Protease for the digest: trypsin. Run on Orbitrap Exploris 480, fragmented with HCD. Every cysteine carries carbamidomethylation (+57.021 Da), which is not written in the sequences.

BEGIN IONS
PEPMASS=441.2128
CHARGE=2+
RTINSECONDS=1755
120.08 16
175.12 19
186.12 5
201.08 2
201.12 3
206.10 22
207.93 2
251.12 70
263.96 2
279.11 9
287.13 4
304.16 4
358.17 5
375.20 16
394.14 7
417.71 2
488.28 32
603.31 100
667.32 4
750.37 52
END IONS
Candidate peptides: {"MFDIAER": 0.99}
Modifications: none
Chemical formula: C38H60N10O12S
Calculated monoisotopic mass: 880.4113 Da
Bonds covered: 6 of 6
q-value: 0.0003
Order not fixed by the main ion series: none
Ion assignments: 175.12 y1, 304.16 y2, 375.20 y3, 488.28 y4, 603.31 y5, 750.37 y6, 279.11 b2, 394.14 b3, 287.13 y2-NH3, 358.17 y3-NH3, 251.12 a2, 201.08 internal-AE, 120.08 imm F